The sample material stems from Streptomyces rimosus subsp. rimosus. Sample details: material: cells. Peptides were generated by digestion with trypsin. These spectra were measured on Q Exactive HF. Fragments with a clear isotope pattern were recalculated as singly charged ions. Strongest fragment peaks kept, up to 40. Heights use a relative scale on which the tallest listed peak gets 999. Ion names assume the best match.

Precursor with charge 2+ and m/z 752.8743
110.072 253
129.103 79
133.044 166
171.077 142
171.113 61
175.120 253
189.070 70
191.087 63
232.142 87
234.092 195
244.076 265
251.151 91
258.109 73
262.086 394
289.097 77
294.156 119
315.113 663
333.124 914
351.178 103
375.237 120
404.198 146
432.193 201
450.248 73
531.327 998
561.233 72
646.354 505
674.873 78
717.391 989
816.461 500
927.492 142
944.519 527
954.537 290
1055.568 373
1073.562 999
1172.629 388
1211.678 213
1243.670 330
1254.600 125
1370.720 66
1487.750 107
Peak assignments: 175.120 is y(1) +R, 375.237 is y(3) +SI, 531.327 is y(5) +GV, 646.354 is y(6) +N[Deamidated], 717.391 is y(7) +A, 816.461 is y(8) +V, 944.519 is y(9) +Q, 1073.562 is y(10) +E, 1172.629 is y(11) +V, 1243.670 is y(12) +A, 262.086 is b(2) +C[Carbamidomethyl]T, 333.124 is b(3) +A, 432.193 is b(4) +V, 561.233 is b(5) +E, 927.492 is y(9)-NH3, 244.076 is b(2)-H2O, 315.113 is b(3)-H2O, 133.044 is a(1), 234.092 is a(2), 404.198 is a(4), 171.113 is internal AV, 258.109 is internal EQ
Peptide call: C[Carbamidomethyl]TAVEQVAN[Deamidated]GVSIR
Match confidence: 99%
Other possibilities: none
Chemical formula: C61H105N19O23S | Monoisotopic mass: 1503.7351 Da | Precursor error: -0.7 ppm | Intensity explained: 79% | Cleavages seen: 10 of 13 | Species: Streptomyces rimosus | Observed mass: 1503.734 Da